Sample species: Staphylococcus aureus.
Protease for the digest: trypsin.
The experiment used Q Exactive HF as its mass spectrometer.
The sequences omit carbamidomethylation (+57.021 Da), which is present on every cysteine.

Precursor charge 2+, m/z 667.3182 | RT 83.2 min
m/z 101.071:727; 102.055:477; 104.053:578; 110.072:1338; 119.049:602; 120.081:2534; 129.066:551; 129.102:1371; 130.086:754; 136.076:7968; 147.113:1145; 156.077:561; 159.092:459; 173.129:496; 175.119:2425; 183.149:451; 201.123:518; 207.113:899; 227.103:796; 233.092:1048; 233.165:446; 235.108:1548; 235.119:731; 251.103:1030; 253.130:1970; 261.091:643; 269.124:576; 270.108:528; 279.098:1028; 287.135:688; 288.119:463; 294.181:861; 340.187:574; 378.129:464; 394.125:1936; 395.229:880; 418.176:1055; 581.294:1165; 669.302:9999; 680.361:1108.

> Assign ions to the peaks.
147.113 (y1+) | 294.181 (y2+) | 395.229 (y3+) | 581.294 (y5+) | 680.361 (y6+) | 279.098 (b2+) | 394.125 (b3+) | 129.102 (y1-H2O+) | 130.086 (y1-NH3+) | 261.091 (b2-H2O+) | 251.103 (a2+) | 270.108 (internal GET-H2O) | 288.119 (internal GET) | 378.129 (internal DDF) | 102.055 (imm E) | 120.081 (imm F) | 136.076 (imm Y)

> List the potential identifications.
- YDDFIVGETFK (high)

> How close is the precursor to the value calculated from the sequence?
The theoretical m/z is 667.3192, which gives an error of -1.5 ppm.

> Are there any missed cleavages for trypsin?
Missed cleavages: none.

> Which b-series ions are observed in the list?
b2 and b3.